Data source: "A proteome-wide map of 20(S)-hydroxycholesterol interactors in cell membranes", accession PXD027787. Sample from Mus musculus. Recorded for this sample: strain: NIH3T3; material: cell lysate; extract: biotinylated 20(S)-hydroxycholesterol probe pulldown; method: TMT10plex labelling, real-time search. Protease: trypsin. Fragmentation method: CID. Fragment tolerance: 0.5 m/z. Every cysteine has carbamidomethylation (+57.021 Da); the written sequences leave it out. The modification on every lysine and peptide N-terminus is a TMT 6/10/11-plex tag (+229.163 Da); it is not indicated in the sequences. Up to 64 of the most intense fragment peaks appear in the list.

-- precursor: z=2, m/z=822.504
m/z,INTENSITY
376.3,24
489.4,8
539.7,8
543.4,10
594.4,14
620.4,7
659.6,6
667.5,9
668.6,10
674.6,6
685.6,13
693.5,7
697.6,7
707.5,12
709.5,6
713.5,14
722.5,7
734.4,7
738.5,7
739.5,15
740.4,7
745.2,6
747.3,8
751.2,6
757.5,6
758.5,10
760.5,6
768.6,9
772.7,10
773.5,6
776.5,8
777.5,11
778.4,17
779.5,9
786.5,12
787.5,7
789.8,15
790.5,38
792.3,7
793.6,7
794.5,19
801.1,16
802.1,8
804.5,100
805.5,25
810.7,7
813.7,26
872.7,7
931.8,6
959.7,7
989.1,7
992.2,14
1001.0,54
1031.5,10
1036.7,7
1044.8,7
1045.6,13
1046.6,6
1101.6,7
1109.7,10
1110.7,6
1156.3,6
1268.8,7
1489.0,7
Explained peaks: 376.3 y1 +K, 685.6 y4 +PLV, 772.7 y5 +S, 1101.6 y8 +VTE, 543.4 b3 +ALE, 872.7 b6 +VTE, 959.7 b7 +S, 1268.8 b10 +PLV, 667.5 y4-H2O, 668.6 y4-NH3, 813.7 p-H2O^2
Peptide call: ALEVTESPLVK (65%); or GGRGRHPAHLK (15%); or another sequence or form (20%)
Observed mass: 1642.993 Da